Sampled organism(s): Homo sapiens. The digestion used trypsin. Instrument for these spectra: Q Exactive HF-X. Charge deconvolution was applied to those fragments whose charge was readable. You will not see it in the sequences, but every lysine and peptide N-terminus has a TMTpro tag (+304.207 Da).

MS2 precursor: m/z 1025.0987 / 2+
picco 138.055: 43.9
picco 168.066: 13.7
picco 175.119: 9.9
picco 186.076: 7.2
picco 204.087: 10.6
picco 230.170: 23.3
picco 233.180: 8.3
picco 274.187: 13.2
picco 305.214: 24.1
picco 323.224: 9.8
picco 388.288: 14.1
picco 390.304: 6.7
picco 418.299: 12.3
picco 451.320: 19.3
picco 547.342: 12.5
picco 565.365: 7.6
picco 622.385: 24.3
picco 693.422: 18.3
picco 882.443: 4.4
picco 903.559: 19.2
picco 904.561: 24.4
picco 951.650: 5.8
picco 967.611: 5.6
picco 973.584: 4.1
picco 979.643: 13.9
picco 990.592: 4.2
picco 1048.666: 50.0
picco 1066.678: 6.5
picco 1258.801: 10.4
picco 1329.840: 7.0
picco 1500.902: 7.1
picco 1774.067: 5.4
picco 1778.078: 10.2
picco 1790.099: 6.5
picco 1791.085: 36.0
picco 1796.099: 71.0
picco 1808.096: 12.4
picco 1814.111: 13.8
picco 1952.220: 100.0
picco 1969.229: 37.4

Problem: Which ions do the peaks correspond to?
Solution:
mz,ion
451.320,y1 +K
565.365,y2 +N
622.385,y3 +G
693.422,y4 +A
903.559,y6 +PL
418.299,b1 +L
547.342,b2 +E
979.643,b3 +K
1048.666,b4-H3PO4
1258.801,b6-H3PO4
1329.840,b7-H3PO4
1500.902,b9-H3PO4
390.304,a1
951.650,a3
305.214,whole tag

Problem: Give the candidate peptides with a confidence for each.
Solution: LEKS(+79.97)PLAGNK [secure, 99%]

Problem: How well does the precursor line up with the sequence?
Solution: Calculated m/z: 1025.0999; error: -1.2 ppm.

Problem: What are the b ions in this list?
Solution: b1, b2 and b3.

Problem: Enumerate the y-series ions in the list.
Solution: y1, y2, y3, y4 and y6.

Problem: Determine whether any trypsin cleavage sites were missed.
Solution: 1, located after K3.